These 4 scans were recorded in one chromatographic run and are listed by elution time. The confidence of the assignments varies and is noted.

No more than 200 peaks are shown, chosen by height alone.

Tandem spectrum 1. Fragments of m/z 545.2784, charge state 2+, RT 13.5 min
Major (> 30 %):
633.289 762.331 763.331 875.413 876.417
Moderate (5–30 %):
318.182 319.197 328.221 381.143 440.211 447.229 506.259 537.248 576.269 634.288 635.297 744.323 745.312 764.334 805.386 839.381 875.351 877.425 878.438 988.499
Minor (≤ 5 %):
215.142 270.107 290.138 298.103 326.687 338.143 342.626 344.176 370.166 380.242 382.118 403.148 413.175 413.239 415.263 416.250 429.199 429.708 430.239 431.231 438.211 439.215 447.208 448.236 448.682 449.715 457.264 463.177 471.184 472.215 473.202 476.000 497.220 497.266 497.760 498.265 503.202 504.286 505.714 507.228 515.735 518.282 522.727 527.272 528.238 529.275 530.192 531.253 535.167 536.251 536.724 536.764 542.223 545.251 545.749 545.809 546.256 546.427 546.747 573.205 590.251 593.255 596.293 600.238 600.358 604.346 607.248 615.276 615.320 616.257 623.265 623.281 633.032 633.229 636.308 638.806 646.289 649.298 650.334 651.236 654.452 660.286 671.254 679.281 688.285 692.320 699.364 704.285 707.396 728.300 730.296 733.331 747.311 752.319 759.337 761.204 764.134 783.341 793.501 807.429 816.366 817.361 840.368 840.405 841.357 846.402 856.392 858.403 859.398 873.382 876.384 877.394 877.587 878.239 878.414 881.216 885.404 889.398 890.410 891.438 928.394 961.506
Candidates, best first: {"TLLEAE(cam)NSR": "50%"}
Peaks accounted for: 633.289 = y5, 762.331 = y6, 875.413 = y7, 438.211 = y7^2+, 988.499 = y8, 328.221 = b3, 457.264 = b4, 615.276 = y5-H2O, 616.257 = y5-NH3, 744.323 = y6-H2O, 745.312 = y6-NH3, 536.764 = precursor-NH3^2+, 634.288 = y5 M+1, 635.297 = y5 M+2, 763.331 = y6 M+1, 764.334 = y6 M+2, 876.417 = y7 M+1, 877.425 = y7 M+2

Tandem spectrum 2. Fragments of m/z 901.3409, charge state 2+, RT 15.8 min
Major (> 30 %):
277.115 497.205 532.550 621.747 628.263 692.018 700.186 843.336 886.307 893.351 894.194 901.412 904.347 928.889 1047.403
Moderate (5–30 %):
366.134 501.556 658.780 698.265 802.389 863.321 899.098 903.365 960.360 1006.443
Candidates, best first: {"GSYGSGGSSYGSGGGSYGSGGG": "90%"}
Calculated monoisotopic mass: 1800.6823 Da
Peaks accounted for: 277.115 = y4, 497.205 = y6, 698.265 = y9, 903.365 = b10, 960.360 = b11, 1047.403 = b12

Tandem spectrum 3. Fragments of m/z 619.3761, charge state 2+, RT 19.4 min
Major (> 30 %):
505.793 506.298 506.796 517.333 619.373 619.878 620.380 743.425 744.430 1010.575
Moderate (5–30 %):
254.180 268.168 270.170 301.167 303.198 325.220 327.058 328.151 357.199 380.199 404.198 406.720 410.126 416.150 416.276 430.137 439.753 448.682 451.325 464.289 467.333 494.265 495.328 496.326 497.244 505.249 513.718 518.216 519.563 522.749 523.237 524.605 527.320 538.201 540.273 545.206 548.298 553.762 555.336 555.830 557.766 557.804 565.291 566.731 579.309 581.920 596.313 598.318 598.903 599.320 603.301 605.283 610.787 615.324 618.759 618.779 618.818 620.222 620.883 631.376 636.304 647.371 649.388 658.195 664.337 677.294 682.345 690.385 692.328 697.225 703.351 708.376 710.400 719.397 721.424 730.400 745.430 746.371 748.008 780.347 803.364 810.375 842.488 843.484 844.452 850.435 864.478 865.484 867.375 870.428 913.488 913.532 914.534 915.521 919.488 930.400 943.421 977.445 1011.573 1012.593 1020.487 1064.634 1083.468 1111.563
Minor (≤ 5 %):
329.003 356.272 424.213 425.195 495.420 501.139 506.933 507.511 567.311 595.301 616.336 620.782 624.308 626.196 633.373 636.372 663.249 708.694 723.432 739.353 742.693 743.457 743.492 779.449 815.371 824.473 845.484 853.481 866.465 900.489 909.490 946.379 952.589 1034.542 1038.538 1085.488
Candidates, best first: {"KVPAVPETLKK(fo)": "45%", "KVPAVPETLK(fo)K": "45%"}
The doubt is over which residue is modified.
Peaks accounted for (best match): 303.198 = y2, 416.276 = y3, 517.333 = y4, 743.425 = y6, 842.488 = y7, 913.532 = y8, 1010.575 = y9, 505.793 = y9^2+, 555.336 = y10^2+, 325.220 = b3, 495.328 = b5, 721.424 = b7, 824.473 = y7-H2O, 467.333 = a5, 619.373 = precursor^2+, 595.301 = internal PAVPET, 506.298 = y9^2+ M+1, 506.796 = y9^2+ M+2, 619.878 = precursor^2+ M+1, 620.380 = precursor^2+ M+2, 620.883 = precursor^2+ M+3, 843.484 = y7 M+1, 1011.573 = y9 M+1

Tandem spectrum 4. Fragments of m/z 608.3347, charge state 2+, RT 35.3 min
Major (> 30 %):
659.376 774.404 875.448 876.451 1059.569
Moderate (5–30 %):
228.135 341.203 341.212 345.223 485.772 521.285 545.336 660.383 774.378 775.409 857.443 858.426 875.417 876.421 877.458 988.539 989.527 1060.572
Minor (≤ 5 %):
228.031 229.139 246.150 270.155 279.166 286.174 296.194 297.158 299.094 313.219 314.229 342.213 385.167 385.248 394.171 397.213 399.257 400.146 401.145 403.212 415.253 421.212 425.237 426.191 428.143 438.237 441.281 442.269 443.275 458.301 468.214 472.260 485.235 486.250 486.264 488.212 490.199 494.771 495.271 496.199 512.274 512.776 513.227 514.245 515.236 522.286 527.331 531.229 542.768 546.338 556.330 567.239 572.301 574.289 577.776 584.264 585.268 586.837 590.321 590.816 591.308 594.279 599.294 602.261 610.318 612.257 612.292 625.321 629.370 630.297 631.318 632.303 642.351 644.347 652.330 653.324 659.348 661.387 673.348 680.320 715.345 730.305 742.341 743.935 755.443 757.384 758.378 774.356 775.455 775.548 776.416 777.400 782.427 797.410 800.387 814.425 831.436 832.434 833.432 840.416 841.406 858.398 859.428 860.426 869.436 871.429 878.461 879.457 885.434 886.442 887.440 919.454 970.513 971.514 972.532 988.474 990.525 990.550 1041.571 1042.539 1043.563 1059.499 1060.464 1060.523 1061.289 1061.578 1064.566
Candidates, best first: {"(carb)-IALTDNSLVAR": "85%"}
Calculated monoisotopic mass: 1214.6619 Da
Peaks accounted for: 246.150 = y2, 345.223 = y3, 458.301 = y4, 545.336 = y5, 659.376 = y6, 774.404 = y7, 875.448 = y8, 438.237 = y8^2+, 988.539 = y9, 494.771 = y9^2+, 1059.569 = y10, 228.135 = b2, 341.212 = b3, 442.269 = b4, 758.378 = b7, 871.429 = b8, 970.513 = b9, 1041.571 = b10, 441.281 = y4-NH3, 527.331 = y5-H2O, 642.351 = y6-NH3, 757.384 = y7-NH3, 857.443 = y8-H2O, 858.426 = y8-NH3, 485.772 = y9-H2O^2+, 486.264 = y9-NH3^2+, 1042.539 = y10-NH3, 521.285 = y10-H2O^2+, 653.324 = b6-H2O, 313.219 = a3, 286.174 = internal ALT, 229.139 = b2 M+1, 342.213 = b3 M+1, 443.275 = b4 M+1, 495.271 = y9^2+ M+1, 546.338 = y5 M+1, 660.383 = y6 M+1, 661.387 = y6 M+2, 775.409 = y7 M+1, 776.416 = y7 M+2, 859.428 = y8-NH3 M+1, 876.451 = y8 M+1, 877.458 = y8 M+2, 878.461 = y8 M+3, 971.514 = b9 M+1, 1060.572 = y10 M+1, 1061.578 = y10 M+2

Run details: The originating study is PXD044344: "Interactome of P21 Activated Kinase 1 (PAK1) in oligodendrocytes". Species sampled: Rattus norvegicus. The sample: material: primary oligodendrocyte culture cells; treatment: anti-PAK1 immunoprecipitation; time: 4 days in vitro; extract: PAK1 immunoprecipitate, in-gel trypsin digest. Digestion of the proteins employed trypsin. Acquisition instrument: timsTOF Pro.